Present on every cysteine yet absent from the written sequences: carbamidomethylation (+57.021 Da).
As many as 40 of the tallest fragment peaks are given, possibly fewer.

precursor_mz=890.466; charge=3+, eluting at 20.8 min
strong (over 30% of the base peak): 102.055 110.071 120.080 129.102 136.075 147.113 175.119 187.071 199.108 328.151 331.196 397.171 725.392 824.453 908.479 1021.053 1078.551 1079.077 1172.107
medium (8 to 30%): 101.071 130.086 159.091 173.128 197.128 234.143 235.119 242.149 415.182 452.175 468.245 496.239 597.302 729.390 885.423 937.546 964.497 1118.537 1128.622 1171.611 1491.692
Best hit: [Formyl]-LGESVDLNSRYTQLQLVKEHPSK (90%)
Modified residues: formylation on the N-terminus | Molecular formula: C116H189N33O39 | Intensity explained: 71% | Bonds covered: 12 of 22 | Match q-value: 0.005 | Order not shown by the fragments: L1-G2, V5-D6, L7-Q13, L14-Q15, E19-H20
What each peak is: 397.17: b4-H2O | 187.07: GE internal | 110.07: Imm-H | 331.20: y3 | 129.10: y1-H2O | 102.06: Imm-E | 328.15: b3 | 136.08: Imm-Y | 1172.11: y20(2+)+i | 147.11: y1 | 725.39: y6 | 1021.05: y17(2+) | 824.45: y7 | 199.11: b2 | 235.12: HP internal | 234.14: y2 | 242.15: QL internal | 130.09: y1-NH3 | 1171.61: y20(2+) | 101.07: Imm-Q | 964.50: b17-NH3(2+) | 415.18: b4 | 496.24: b5-H2O | 937.55: y8 | 1491.69: b13 | 597.30: y5

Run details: Organism: Mus musculus. Protease for the digest: trypsin. Instrument = Q Exactive HF; fragmentation = HCD.